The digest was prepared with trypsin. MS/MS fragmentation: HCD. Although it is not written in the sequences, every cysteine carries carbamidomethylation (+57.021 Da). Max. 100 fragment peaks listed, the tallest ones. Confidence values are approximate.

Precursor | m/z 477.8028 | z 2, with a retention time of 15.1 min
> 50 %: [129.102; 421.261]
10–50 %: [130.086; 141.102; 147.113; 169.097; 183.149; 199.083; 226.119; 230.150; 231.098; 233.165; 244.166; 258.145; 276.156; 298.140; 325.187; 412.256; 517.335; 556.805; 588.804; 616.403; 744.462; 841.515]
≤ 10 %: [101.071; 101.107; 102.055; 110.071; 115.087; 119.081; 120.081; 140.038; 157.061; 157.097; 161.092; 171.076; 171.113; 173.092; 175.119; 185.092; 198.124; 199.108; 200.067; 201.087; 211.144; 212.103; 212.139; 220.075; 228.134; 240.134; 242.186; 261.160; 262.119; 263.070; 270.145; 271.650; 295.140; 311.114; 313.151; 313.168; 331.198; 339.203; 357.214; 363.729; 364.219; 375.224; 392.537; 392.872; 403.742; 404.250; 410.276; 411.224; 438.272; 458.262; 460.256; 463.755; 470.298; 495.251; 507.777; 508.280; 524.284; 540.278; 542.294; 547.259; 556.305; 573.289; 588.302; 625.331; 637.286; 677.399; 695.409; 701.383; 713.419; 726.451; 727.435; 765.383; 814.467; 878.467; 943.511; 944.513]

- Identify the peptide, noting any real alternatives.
  LPQVIKEK
Estimated confidence: 0.99

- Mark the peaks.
  101.071 -> Imm-Q, 101.107 -> Imm-K, 102.055 -> Imm-E, 129.102 -> y1-H2O, 130.086 -> y1-NH3, 147.113 -> y1, 183.149 -> a2, 211.144 -> b2, 258.145 -> y2-H2O, 276.156 -> y2, 325.187 -> internal PQV, 339.203 -> b3, 363.729 -> y6-H2O 2+, 364.219 -> y6-NH3 2+, 404.250 -> y3, 410.276 -> a4, 412.256 -> y7-H2O 2+, 421.261 -> y7 2+, 438.272 -> b4, 470.298 -> internal VIKE, 517.335 -> y4, 616.403 -> y5, 695.409 -> internal PQVIKE, 726.451 -> y6-H2O, 727.435 -> y6-NH3, 744.462 -> y6, 841.515 -> y7
Likely also present: TKTPNTSPAELKDM[+15.9949]VEK/4 at m/z 477.00, with 230.150 -> b2, 331.198 -> b3, 375.224 -> y3, 542.294 -> b5, 637.286 -> y5, 765.383 -> y6, 878.467 -> y7